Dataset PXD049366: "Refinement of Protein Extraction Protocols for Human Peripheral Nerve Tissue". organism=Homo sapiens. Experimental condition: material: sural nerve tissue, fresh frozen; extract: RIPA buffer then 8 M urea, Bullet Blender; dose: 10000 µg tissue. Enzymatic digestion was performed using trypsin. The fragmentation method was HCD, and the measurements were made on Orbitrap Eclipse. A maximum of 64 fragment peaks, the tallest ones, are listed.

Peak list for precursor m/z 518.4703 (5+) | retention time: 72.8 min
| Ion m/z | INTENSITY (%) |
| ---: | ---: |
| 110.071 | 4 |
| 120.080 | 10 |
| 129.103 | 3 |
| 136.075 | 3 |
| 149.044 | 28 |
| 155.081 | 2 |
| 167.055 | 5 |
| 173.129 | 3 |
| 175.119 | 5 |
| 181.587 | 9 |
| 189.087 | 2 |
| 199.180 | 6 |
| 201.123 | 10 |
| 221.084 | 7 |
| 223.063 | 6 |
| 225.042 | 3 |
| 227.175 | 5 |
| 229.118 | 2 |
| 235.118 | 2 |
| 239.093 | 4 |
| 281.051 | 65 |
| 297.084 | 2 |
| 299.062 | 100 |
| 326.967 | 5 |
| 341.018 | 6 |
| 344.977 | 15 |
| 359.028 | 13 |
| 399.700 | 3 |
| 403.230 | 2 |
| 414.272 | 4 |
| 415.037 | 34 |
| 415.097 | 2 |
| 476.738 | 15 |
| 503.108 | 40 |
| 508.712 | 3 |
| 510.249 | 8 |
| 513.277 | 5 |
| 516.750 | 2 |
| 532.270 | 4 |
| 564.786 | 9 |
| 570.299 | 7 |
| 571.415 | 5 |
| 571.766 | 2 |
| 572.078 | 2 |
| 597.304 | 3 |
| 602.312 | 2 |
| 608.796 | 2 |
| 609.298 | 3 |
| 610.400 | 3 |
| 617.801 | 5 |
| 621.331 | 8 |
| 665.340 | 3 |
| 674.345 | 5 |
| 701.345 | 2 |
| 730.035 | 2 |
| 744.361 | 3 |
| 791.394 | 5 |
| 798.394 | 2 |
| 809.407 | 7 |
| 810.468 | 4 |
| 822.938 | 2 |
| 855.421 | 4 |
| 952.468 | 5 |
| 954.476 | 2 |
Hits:
#1 FGAHLGQPHSTTIIIRDPDELDR, probability 90%
Chemical formula: C113H178N34O36
Calculated monoisotopic mass: 2587.3143 Da
Explained intensity: 13%
Cleavages seen: 8 of 22
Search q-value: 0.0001
Observed mass: 2587.315 Da
Fragment ions: 120.080 Imm-F, 564.786 y9++, 621.331 y10++, 791.394 b8-NH3, 175.119 y1, 674.345 b13++, 617.801 b12++, 532.270 y4, 110.071 Imm-H, 609.298 b12-NH3++, 744.361 y6, 665.340 b13-H2O++, 403.230 y3, 608.796 b12-H2O++, 516.750 b10++
Probable second peptide in the scan: STGGISVPGPMGPSGPR [z=3] - 189.087 b2, 513.277 y5, 570.299 y6, 602.312 b7, 701.345 y7, 798.394 y8, 952.468 y10